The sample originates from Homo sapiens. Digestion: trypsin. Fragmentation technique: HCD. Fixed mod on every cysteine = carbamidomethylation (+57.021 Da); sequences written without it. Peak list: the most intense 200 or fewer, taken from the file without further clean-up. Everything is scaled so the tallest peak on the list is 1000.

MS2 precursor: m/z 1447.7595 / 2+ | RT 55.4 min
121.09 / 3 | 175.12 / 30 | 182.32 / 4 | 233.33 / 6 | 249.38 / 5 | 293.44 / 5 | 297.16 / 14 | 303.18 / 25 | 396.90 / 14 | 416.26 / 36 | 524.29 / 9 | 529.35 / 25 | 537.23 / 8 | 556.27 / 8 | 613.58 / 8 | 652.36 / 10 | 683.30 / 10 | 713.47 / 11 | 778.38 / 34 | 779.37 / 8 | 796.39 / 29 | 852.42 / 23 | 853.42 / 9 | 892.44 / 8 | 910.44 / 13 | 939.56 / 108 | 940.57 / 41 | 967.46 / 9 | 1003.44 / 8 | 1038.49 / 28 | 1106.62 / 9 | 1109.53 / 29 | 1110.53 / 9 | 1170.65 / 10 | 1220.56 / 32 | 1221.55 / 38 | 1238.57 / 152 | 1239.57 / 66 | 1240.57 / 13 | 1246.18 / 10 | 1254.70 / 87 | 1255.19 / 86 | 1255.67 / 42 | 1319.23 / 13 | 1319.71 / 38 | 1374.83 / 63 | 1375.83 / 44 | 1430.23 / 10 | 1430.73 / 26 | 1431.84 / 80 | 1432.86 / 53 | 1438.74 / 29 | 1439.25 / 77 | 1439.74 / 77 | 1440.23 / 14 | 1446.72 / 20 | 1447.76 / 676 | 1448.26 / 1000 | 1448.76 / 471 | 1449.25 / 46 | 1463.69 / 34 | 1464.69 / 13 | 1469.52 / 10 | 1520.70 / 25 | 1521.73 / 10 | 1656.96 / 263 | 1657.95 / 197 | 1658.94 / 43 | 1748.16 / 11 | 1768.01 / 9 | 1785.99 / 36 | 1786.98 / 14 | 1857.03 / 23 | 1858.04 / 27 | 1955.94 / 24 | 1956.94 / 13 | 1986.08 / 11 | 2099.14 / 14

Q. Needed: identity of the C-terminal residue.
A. Arginine (R)

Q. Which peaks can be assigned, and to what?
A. y(1)+ at 175.12; internal-PAQ at 297.16; y(2)+ at 303.18; y(3)+ at 416.26; internal-PAQLN at 524.29; y(4)+ at 529.35; b(5)-H2O+ at 537.23; b(6)+ at 683.30; y(6)+ at 713.47; b(7)-H2O+ at 778.38; b(7)-NH3+ at 779.37; b(7)+ at 796.39; b(8)-H2O+ at 892.44; b(8)+ at 910.44; y(8)+ at 939.56; y(8)+ isotope at 940.57; b(9)+ at 967.46; b(10)+ at 1038.49; y(22)++ at 1106.62; b(11)+ at 1109.53; b(11)+ isotope at 1110.53; y(23)++ at 1170.65; b(12)-H2O+ at 1220.56; b(12)-NH3+ at 1221.55; b(12)+ at 1238.57; b(12)+ isotope at 1239.57; b(12)+ 2nd isotope at 1240.57; y(25)-NH3++ at 1246.18; y(25)++ at 1254.70; y(26)++ at 1319.23; y(12)+ at 1374.83; y(12)+ isotope at 1375.83; y(13)+ at 1431.84; p-H2O++ at 1438.74; p-NH3++ at 1439.25; p-NH3++ isotope at 1439.74; p++ at 1447.76; p++ isotope at 1448.26; p++ 2nd isotope at 1448.76; p++ 3rd isotope at 1449.25; b(15)+ at 1463.69; b(15)+ isotope at 1464.69; b(16)+ at 1520.70; y(16)+ at 1656.96; y(16)+ isotope at 1657.95; y(17)-H2O+ at 1768.01; y(17)+ at 1785.99; y(17)+ isotope at 1786.98; y(18)+ at 1857.03; y(18)+ isotope at 1858.04; b(20)+ at 1955.94; b(20)+ isotope at 1956.94; y(21)+ at 2099.14

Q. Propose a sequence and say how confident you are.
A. EQEPAQLNGAAEPGAGPPQLPEALLLQR
Probability: 0.99
Next best: nothing close

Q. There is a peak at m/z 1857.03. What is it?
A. That's y(18)+ at m/z 1857.03, in other words the last 18 residues (AEPGAGPPQLPEALLLQR), charge 1+.

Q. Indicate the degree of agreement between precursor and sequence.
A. Theory gives m/z 1447.7540; the error is then +3.8 ppm.

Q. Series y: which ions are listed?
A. y1, y2, y3, y4, y6, y8, y12, y13, y16, y17, y18, y21, y22, y23, y25 and y26.